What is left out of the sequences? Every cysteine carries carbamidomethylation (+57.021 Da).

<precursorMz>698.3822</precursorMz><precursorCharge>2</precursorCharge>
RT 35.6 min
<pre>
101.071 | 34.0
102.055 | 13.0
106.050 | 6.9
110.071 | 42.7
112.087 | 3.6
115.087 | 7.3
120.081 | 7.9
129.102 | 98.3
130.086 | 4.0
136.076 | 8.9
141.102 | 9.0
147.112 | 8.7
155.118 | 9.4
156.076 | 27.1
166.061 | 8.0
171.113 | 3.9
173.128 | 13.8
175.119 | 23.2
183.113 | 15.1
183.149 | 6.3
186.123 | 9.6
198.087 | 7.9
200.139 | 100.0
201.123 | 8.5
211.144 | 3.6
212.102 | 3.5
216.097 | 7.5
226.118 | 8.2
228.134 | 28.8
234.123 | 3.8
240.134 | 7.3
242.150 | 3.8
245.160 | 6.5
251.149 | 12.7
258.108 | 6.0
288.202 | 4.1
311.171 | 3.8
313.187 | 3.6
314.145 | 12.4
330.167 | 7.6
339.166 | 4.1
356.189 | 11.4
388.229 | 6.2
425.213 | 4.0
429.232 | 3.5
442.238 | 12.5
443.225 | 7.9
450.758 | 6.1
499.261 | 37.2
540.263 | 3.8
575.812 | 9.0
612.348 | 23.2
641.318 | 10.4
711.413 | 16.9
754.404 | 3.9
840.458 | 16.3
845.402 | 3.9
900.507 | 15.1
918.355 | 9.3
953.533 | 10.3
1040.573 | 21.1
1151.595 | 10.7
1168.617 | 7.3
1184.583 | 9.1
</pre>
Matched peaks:
mz,ion
156.076,y1+ +H
314.145,y3+ +GT
442.238,y4+ +K
499.261,y5+ +G
612.348,y6+ +I
711.413,y7+ +V
840.458,y8+ +E
953.533,y9+ +L
1040.573,y10+ +S
1168.617,y11+ +Q
228.134,b2+ +NI
356.189,b3+ +Q
443.225,b4+ +S
1151.595,y11-NH3+
575.812,y11-H2O++
339.166,b3-NH3+
425.213,b4-H2O+
200.139,a2+
171.113,internal IG
173.128,internal SL-CO
183.113,internal SL-H2O
186.123,internal GK
198.087,internal QS-H2O
201.123,internal SL
216.097,internal QS
242.150,internal IQ
330.167,internal SLE
429.232,internal SLEV
101.071,imm. Q
102.055,imm. E
110.071,imm. H
Top hit: NIQSLEVIGKGTH [99%]
Elemental formula: C60H102N18O20
Theoretical neutral mass: 1394.7518 Da
From protein: Platelet basic protein (PPBP, P02775)
Order taken from the database: N1-I2, G11-T12

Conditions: Sample origin: Homo sapiens. The method of fragmentation was HCD.